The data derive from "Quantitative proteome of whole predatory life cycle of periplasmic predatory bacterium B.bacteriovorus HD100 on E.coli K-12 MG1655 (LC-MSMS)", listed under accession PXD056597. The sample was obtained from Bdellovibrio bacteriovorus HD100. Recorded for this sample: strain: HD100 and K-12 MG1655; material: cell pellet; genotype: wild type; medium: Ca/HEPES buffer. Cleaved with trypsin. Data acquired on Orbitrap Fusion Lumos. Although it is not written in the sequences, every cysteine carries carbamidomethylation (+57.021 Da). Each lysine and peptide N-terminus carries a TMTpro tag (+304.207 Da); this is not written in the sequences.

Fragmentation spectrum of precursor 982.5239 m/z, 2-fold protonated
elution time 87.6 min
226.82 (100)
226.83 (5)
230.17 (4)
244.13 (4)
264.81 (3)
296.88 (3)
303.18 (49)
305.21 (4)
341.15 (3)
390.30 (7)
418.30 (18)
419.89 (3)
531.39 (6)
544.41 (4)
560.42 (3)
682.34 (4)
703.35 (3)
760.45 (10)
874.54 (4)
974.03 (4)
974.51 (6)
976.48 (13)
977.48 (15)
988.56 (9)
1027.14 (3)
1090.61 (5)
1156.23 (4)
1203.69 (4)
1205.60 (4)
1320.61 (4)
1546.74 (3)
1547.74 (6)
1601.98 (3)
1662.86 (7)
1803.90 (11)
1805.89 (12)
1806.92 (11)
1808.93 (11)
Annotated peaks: 303.18 = y2 | 976.48 = y8 | 1546.74 = y13 | 418.30 = b1 | 531.39 = b2 | 760.45 = b4 | 988.56 = b6 | 390.30 = a1 | 305.21 = intact tag | 977.48 = y8 M+1 | 1547.74 = y13 M+1
Best hit: LLNDLDTLSWADQR
Assignment confidence: 0.90
Monoisotopic mass: 1963.0335 Da
Error: -0.2 ppm
Matched intensity: 38%
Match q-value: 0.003
Residues whose order the peaks leave open: N3-D4, L5-D6, T7-D12, Q13-R14